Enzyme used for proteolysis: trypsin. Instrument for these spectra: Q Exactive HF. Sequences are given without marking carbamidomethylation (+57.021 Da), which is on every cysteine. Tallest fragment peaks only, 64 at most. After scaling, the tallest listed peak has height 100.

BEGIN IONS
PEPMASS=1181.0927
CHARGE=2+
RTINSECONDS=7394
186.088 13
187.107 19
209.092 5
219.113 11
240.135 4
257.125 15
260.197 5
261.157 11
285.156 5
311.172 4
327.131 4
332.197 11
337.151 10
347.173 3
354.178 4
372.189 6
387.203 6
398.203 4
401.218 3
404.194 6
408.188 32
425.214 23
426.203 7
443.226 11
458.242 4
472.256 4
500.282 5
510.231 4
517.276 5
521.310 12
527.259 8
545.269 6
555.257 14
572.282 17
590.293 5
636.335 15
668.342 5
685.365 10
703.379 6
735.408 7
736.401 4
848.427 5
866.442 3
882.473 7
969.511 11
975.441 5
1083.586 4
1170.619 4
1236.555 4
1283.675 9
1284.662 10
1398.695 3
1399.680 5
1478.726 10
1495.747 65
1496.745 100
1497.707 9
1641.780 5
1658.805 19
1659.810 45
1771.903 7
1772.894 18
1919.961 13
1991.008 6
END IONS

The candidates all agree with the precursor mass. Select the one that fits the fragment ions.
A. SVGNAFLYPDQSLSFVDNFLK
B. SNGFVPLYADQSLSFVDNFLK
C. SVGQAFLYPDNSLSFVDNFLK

Option C. The counts of b and y ions that match are 7 for A, 6 for B and 17 for C.

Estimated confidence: almost certain
Peak labels:
260.197  y2
521.310  y4
636.335  y5
735.408  y6
882.473  y7
969.511  y8
1283.675  y11
1398.695  y12
1495.747  y13
1658.805  y14
1771.903  y15
187.107  b2
372.189  b4
443.226  b5
590.293  b6
703.379  b7
866.442  b8
1478.726  y13-17
1641.780  y14-17
354.178  b4-18
425.214  b5-18
426.203  b5-17
572.282  b6-18
685.365  b7-18
848.427  b8-18
186.088  int GQ
219.113  int AF
257.125  int GQA
285.156  int VGQ
327.131  int PDN
332.197  int AFL
347.173  int QAF
404.194  int GQAF
1496.745  y13 13C